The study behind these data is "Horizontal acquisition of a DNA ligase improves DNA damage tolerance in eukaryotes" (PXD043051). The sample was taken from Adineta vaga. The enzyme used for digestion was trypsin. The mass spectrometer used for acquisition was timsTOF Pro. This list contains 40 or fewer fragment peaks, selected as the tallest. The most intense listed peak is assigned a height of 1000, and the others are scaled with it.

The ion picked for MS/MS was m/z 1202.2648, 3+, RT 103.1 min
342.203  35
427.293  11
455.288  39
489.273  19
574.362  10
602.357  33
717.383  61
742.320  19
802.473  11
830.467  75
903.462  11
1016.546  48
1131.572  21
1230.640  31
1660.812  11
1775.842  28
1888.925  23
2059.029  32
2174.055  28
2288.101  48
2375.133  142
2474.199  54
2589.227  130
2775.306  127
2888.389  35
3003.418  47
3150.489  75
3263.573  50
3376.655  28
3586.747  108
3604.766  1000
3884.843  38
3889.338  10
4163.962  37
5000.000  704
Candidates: {"LDIIFDLWDVSNDGLLDQNELAHLISAMYDR": "99%"}
Modified residues: none
Elemental formula: C161H246N40O52S
Precursor error: +4.7 ppm
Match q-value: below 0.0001
Neutral mass: 3603.773 Da
Peak identities:
342.203  35 b3
427.293  11 a4
455.288  39 b4
489.273  19 int. DIIF
574.362  10 a5
602.357  33 b5
717.383  61 b6
742.320  19 y6
802.473  11 a7
830.467  75 b7
903.462  11 unassigned
1016.546  48 b8
1131.572  21 b9
1230.640  31 b10
1660.812  11 y14
1775.842  28 y15
1888.925  23 y16
2059.029  32 y18
2174.055  28 y19
2288.101  48 y20
2375.133  142 y21
2474.199  54 y22
2589.227  130 y23
2775.306  127 y24
2888.389  35 y25
3003.418  47 y26
3150.489  75 y27
3263.573  50 y28
3376.655  28 y29
3586.747  108 unassigned
3604.766  1000 prec
3884.843  38 unassigned
3889.338  10 unassigned
4163.962  37 unassigned
5000.000  704 unassigned